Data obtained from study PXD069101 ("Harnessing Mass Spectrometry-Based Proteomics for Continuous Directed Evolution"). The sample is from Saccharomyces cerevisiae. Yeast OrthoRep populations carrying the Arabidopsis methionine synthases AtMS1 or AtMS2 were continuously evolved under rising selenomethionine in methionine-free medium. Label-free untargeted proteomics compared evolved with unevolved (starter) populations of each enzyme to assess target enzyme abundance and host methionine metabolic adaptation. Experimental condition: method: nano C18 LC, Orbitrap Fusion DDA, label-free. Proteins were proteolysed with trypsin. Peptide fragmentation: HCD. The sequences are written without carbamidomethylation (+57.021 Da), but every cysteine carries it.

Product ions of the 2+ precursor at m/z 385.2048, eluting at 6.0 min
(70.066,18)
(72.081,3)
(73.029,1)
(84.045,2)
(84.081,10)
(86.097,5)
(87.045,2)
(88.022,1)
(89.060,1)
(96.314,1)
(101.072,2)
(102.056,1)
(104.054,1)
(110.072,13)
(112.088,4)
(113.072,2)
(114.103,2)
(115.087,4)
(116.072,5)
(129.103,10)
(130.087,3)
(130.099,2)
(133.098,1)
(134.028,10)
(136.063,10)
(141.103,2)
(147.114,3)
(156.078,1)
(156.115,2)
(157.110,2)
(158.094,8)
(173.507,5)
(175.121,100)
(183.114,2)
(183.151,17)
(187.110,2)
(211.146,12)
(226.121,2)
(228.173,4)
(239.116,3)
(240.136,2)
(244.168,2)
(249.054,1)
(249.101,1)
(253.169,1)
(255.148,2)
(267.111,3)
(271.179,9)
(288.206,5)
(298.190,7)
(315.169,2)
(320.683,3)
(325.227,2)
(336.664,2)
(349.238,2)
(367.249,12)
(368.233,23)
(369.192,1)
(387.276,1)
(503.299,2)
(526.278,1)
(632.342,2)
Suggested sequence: HEVTAGR 85%
Modified residues: none | Mass error: +9.3 ppm | Explained intensity: 40% | Protein match: Hydroxyacylglutathione hydrolase, cytoplasmic isozyme (GLO2, Q05584) | Protein positions: 221-227 | Taxon: Saccharomyces cerevisiae | Residues the ladder does not order: V3-G6
Fragment annotation: 175.12 (y1), 110.07 (immonium H), 158.09 (y1-NH3), 112.09 (immonium R-NH3), 72.08 (immonium V), 239.12 (a2), 267.11 (b2), 157.11 (y1-H2O), 632.34 (y6), 84.05 (immonium E-H2O), 503.30 (y5), 102.06 (immonium E), 249.10 (b2-H2O)